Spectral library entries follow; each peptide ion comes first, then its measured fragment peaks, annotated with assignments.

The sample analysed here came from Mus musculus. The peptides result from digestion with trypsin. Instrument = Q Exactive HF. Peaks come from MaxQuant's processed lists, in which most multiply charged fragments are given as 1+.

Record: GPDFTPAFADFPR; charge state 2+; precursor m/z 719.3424
```text
#1 1283.617=2 y11
#2 1021.511=19 y9
#3 997.757=2
#4 967.779=2
#5 920.461=100 y8
#6 898.061=2
#7 823.406=3 y7
#8 776.679=2
#9 739.866=2
#10 605.305=4 y5
#11 518.224=3 b5
#12 490.231=2 a5
#13 473.204=2
#14 446.984=2
#15 445.206=3
#16 419.239=15 y3
#17 389.183=2
#18 360.153=3 PDF internal
#19 353.145=3
#20 321.316=1
#21 306.678=2
#22 292.764=1
#23 279.456=1
#24 275.862=1
#25 270.108=20 b3
#26 267.714=1
#27 247.145=1
#28 235.810=1
#29 230.114=2
#30 215.102=2
#31 214.118=1
#32 213.087=5 PD internal
#33 203.354=1
#34 187.108=4
#35 186.987=1
#36 172.647=1
#37 171.150=1
#38 155.082=2 b2
#39 141.937=1
```
Chance of being right: 99%

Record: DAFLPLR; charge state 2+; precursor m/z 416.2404
```text
#1 683.325=2
#2 645.409=78 y5
#3 501.776=2
#4 498.339=57 y4
#5 449.222=2
#6 398.219=4
#7 385.256=100 y3
#8 381.191=6
#9 368.228=12 y3-17
#10 367.245=3 y3-18
#11 363.181=5
#12 363.142=2
#13 363.006=18
#14 359.191=2
#15 348.953=9
#16 345.169=2
#17 334.140=16 b3
#18 312.542=1
#19 301.462=1
#20 289.118=4
#21 288.203=3 y2
#22 271.176=1 y2-17
#23 261.159=3 FL internal
#24 245.048=1
#25 240.170=1
#26 237.113=1
#27 233.165=19 FL-28 internal
#28 229.118=2
#29 226.118=2
#30 211.144=1 LP internal
#31 211.097=1
#32 210.718=1
#33 209.081=1
#34 207.113=5
#35 201.123=2
#36 201.103=1
#37 199.181=3
#38 193.132=5
#39 191.118=2
#40 187.071=18 b2
#41 185.911=1
#42 183.150=2 LP-28 internal
#43 175.119=24 y1
#44 173.129=2
#45 169.086=2
#46 159.092=3
#47 159.076=42 a2
#48 158.092=1 y1-17
#49 147.113=7
#50 142.050=1
#51 141.066=6
```
Chance of being right: 99%

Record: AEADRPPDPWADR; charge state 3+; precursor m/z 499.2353
```text
#1 1424.658=7 y12
#2 1297.691=32
#3 1295.614=76 y11
#4 1224.579=6 y10
#5 1200.634=6
#6 1109.552=12 y9
#7 1086.599=7
#8 987.526=26
#9 953.447=11 y8
#10 888.458=48
#11 884.400=6
#12 824.498=35
#13 781.459=7
#14 771.316=16
#15 763.338=5
#16 760.463=5
#17 743.443=30
#18 725.431=33
#19 725.391=15
#20 672.404=91
#21 654.393=36
#22 652.306=34
#23 649.357=11
#24 644.315=57 y5
#25 624.347=10
#26 600.824=6
#27 571.357=29
#28 547.263=5 y4
#29 494.266=10
#30 472.288=100
#31 461.283=12
#32 410.241=7
#33 385.257=9
#34 361.184=5 y3
#35 360.236=5
#36 353.217=7
#37 343.173=8 y3-18
#38 336.706=5
#39 331.188=4
#40 325.224=8
#41 322.662=5 y5(2+)
#42 311.171=19
#43 310.140=5 PPD internal
#44 306.180=4
#45 272.172=7
#46 272.160=7
#47 254.147=16
#48 244.166=6
#49 212.103=25
#50 209.140=6
#51 201.124=12
#52 201.087=14 b2
#53 200.103=7
#54 199.180=11
#55 186.124=7
#56 183.113=5
#57 175.119=24 y1
#58 173.129=24
#59 173.092=32 a2
#60 171.113=33
#61 156.077=6
#62 155.082=20
#63 147.113=5
#64 143.118=27
```
Chance of being right: 99%